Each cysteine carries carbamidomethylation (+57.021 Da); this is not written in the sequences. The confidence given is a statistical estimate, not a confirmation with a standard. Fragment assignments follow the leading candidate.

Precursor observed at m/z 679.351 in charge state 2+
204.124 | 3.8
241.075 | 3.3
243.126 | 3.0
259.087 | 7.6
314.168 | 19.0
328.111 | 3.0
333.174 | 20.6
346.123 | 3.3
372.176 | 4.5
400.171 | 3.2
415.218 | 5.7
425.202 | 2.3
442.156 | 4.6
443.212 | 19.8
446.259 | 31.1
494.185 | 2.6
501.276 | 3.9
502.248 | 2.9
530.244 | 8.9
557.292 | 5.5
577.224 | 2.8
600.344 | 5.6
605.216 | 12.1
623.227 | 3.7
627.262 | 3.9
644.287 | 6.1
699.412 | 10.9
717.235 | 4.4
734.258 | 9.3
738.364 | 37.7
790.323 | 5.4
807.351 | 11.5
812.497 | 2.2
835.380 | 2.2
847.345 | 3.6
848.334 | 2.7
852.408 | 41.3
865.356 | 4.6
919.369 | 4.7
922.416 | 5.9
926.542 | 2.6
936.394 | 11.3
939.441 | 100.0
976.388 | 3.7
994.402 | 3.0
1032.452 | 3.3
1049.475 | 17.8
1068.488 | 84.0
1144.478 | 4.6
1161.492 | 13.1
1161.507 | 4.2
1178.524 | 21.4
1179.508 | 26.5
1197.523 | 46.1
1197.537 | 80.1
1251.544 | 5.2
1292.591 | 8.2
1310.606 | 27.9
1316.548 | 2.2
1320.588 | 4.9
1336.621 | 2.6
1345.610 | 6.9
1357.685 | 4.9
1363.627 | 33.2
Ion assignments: y6 = 699.412; y5 = 600.344; prec = 1357.685; y4 = 501.276; y8 = 926.542; y7 = 812.497
Leading candidate: AAECNIVVTQPR
ID confidence: good
Other candidates: none
Formula: C56H96N18O19S
Calculated mass: 1356.6820 Da
Explained intensity: 4%
From protein: ATP-dependent RNA helicase A (Dhx9, O70133)
Residues the ladder does not order: A1-C4, T9-R12

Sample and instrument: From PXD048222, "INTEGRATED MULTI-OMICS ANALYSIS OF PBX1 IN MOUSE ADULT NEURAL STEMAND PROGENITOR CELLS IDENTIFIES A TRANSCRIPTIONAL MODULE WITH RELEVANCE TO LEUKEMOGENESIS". In terms of species, the sample is from Mus musculus. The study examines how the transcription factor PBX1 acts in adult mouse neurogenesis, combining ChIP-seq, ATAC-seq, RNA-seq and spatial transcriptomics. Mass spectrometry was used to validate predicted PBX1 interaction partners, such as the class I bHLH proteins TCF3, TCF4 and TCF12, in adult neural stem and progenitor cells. Digestion was done with trypsin. Run on timsTOF Pro 2. The peak lists were processed by MaxQuant, which moves fragments of known charge to their 1+ m/z.